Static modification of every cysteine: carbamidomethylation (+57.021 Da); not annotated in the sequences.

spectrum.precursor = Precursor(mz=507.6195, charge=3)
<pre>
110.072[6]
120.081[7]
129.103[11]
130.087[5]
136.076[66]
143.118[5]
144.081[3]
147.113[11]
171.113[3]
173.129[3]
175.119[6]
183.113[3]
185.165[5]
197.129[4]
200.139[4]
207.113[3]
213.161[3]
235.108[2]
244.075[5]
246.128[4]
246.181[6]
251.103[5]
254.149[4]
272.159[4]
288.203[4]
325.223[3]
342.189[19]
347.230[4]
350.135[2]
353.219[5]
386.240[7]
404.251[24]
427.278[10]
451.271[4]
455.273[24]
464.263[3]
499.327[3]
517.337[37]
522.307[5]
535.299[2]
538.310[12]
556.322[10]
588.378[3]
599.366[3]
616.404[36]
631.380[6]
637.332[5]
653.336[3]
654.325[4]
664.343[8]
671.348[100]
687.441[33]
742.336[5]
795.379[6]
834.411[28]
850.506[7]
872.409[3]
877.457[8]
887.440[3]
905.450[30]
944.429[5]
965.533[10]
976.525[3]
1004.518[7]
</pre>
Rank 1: RANITDYAVLGTVK (0.99)
Modified residues: none | Elemental formula: C67H113N19O21 | Theoretical neutral mass: 1519.8358 Da | Precursor mass error: +0.5 ppm | Backbone bonds with an ion: 11 of 13 | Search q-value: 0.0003
Assigned peaks:
  129.103 y1-H2O
  130.087 y1-NH3
  136.076 imm(Y)
  143.118 int AV-CO
  147.113 y1
  171.113 int AV
  185.165 int VL-CO
  207.113 int YA-CO
  213.161 int VL
  235.108 int YA
  246.181 y2
  254.149 int LGT-H2O
  272.159 int LGT
  342.189 b3
  347.230 y3
  350.135 int DYA
  386.240 y4-H2O
  404.251 y4
  427.278 a4
  455.273 b4
  499.327 y5-H2O
  517.337 y5
  538.310 b5-H2O
  556.322 b5
  616.404 y6
  653.336 b6-H2O
  654.325 b6-NH3
  671.348 b6
  687.441 y7
  834.411 b7
  850.506 y8
  877.457 a8
  887.440 b8-H2O
  905.450 b8
  965.533 y9
  976.525 a9
  1004.518 b9

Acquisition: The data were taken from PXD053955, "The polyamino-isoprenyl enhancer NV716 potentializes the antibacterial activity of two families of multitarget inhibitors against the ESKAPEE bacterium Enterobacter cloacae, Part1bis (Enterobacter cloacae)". The material is from Enterobacter cloacae. Conditions of this sample: strain: ATCC 23355; material: cell lysate; extract: streptavidin enrichment of click-labelled proteins. The protease used was trypsin. Spectra from Q Exactive Plus. The software merged each recognised isotope cluster into one peak at charge 1.